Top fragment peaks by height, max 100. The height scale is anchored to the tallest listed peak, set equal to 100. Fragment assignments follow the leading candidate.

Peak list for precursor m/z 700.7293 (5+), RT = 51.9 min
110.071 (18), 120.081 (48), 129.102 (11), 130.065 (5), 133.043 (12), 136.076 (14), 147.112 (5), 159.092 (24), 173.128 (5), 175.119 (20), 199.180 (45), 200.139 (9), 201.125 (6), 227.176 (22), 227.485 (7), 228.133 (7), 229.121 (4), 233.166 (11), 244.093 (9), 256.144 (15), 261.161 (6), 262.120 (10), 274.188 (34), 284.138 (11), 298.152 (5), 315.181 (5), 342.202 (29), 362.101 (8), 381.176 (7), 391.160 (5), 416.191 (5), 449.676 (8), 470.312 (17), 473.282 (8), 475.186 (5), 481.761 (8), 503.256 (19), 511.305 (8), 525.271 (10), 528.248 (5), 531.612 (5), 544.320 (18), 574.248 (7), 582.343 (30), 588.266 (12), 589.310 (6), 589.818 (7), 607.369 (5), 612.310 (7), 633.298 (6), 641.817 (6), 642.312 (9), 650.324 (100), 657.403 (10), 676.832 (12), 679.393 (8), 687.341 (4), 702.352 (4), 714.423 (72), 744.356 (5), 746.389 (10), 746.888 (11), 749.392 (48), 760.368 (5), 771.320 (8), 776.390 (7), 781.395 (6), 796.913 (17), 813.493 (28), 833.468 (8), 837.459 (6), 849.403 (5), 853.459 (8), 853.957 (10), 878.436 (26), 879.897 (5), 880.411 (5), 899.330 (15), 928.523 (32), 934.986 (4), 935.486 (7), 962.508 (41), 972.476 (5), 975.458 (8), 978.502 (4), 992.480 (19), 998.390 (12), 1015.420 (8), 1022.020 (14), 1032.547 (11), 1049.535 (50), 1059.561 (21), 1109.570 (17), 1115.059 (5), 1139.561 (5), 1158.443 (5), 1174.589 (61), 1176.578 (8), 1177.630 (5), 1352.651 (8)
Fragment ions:
110.071,imm(H)
120.081,imm(F)
133.043,imm(C(cam))
136.076,imm(Y)
159.092,imm(W)
175.119,y1
274.188,y2
416.191,int TGAW
470.312,y4
525.271,y9(2+)
531.612,y14(3+)
607.369,y5
746.389,y13(2+)
746.888,y13(2+) iso1
796.913,y14(2+)
837.459,y7
853.459,y15(2+)
853.957,y15(2+) iso1
934.986,y16(2+)
935.486,y16(2+) iso1
978.502,y17(2+)
1022.020,y18(2+)
1049.535,y9
1115.059,y19(2+)
1177.630,y10
Top candidate: (pyro)-QENM(ox)HFEVC(cam)PWSSYLTGAWKPDTEHPVVR (confidence 0.45); alternatively (pyro)-QENMHFEVC(cam)PW(ox)SSYLTGAWKPDTEHPVVR (confidence 0.20); alternatively (pyro)-QENMHFEVC(cam)P(ox)WSSYLTGAWKPDTEHPVVR (confidence 0.20)
These differ only in where the modification sits.
Organism: Bos taurus | Observed mass: 3498.610 Da

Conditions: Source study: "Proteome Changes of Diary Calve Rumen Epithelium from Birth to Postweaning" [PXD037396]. Source species: Bos taurus. Conditions of this sample: strain: Holstein; material: rumen epithelium. Proteins were digested with trypsin. MS instrument: Q Exactive HF | fragmentation: HCD.